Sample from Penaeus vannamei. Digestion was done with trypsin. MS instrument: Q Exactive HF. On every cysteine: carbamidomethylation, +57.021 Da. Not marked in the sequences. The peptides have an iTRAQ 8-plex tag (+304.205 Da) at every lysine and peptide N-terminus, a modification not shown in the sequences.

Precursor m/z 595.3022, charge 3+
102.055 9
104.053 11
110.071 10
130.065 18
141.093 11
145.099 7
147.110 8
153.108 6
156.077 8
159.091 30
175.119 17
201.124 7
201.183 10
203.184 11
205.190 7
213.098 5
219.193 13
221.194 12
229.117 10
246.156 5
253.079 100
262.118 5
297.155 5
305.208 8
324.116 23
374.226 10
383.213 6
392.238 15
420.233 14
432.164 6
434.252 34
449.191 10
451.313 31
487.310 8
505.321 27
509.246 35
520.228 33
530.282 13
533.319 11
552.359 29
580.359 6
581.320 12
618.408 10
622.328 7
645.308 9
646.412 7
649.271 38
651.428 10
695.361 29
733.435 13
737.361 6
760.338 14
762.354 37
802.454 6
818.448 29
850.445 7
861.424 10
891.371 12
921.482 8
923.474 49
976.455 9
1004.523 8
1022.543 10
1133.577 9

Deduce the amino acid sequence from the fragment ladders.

The precursor at m/z 595.3022 with charge 3+ has a neutral mass of 1782.885 Da.

The y series is read from the C-terminus and starts from water plus a proton (19.018):
y1 175.119: +156.101 = R
y3 449.191: +274.072 = a gap that fits C(+57.02) + N (order open)
y4 520.228: +71.037 = A
y5 649.271: +129.043 = E
y6 762.354: +113.083 = L/I
y7 861.424: +99.070 = V
y8 976.455: +115.031 = D
From the last y ion to the intact peptide (MH+): 807.44 = an open gap

b fragments, read from the N-terminus, starting with one proton (1.007):
b1 434.252: +433.245 = E with the terminal +304.21
b2 581.320: +147.068 = F
b3 695.361: +114.041 = N
b5 923.474: +228.113 = a gap that fits D + L/I, or E + V, or M + P (order open)
b6 1022.543: +99.069 = V

From b 695.361, y 976.455 and the neutral mass: 113.08 = L/I

Partial sequence: EFNLDVLEA<gap 274.072>R. L stands for leucine or isoleucine, which have the same mass.

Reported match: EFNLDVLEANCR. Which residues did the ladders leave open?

NC(cam) weighs 274.074, for the gap of 274.072.
The peptide's calculated mass is 1782.888 Da.

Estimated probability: 0.99
Peak assignments:
immonium E 102.06
y1 175.12
y3-17 432.16
b1 434.25
y3 449.19
y4 520.23
b2 581.32
y5 649.27
b3 695.36
y6 762.35
y7 861.42
b5 923.47
y8 976.46
b6-18 1004.52
b6 1022.54